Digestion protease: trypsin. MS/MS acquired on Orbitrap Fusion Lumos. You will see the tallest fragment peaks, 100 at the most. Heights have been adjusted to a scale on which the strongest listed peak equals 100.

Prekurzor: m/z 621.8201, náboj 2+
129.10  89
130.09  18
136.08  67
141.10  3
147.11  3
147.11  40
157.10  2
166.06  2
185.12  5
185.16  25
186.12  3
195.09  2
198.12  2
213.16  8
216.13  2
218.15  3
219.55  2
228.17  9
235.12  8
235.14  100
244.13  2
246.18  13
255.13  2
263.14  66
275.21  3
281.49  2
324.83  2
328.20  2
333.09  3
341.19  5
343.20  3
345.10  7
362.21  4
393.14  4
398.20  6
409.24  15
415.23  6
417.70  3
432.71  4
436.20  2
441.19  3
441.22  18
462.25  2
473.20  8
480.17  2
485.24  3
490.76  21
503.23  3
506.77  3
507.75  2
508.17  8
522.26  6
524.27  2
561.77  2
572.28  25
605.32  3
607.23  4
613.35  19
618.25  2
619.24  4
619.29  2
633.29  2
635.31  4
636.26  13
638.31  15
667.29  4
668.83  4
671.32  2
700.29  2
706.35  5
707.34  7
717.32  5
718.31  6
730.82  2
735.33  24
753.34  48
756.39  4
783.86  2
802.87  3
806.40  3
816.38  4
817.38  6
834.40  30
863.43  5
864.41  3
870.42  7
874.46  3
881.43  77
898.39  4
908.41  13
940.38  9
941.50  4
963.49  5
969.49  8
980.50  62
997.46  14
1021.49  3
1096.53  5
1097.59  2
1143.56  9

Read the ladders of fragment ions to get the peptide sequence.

With m/z 621.8201 and charge 2+, the precursor has a neutral mass of 1241.626 Da.

y series, read from the C-terminus, beginning at water plus a proton (19.018):
y1 147.11: +128.09 = K
y2 246.18: +99.07 = V
y3 409.24: +163.06 = Y
y4 524.27: +115.03 = D
y5 638.31: +114.04 = N
y6 753.34: +115.03 = D
y7 881.43: +128.09 = K
y8 980.50: +99.07 = V
y9 1143.56: +163.06 = Y
Step from the final y ion to the whole peptide (MH+): 99.07 = V

Here is the b series, read from the N-terminus and starting from a proton (1.007):
b2 263.14: +262.13 = perhaps V + Y (order unknown)
b3 362.21: +99.07 = V
b5 605.32: +243.11 = perhaps D + K, or G + W (order unknown)
b7 834.40: +229.08 = perhaps D + N (order unknown)
b8 997.46: +163.06 = Y
b9 1096.53: +99.07 = V
Spacing between the final b ion and MH+ minus water: 128.09 = K

The match is VYVKDNDYVK (calculated mass 1241.629 Da).

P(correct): 99%
Peak identities:
  129.10 y1-H2O
  130.09 y1-NH3
  136.08 immonium Y
  147.11 y1
  216.13 int. KD-CO
  228.17 y2-H2O
  235.14 a2
  244.13 int. KD
  246.18 y2
  263.14 b2
  343.20 int. VKD
  345.10 int. DND
  362.21 b3
  393.14 int. NDY
  409.24 y3
  417.70 b7(2+)
  432.71 y7-NH3(2+)
  441.22 y7(2+)
  473.20 int. KDND
  490.76 y8(2+)
  508.17 int. DNDY
  524.27 y4
  572.28 y9(2+)
  605.32 b5
  638.31 y5
  735.33 y6-H2O
  753.34 y6
  806.40 a7
  816.38 b7-H2O
  817.38 b7-NH3
  834.40 b7
  863.43 y7-H2O
  864.41 y7-NH3
  881.43 y7
  980.50 y8
  997.46 b8
  1096.53 b9
  1143.56 y9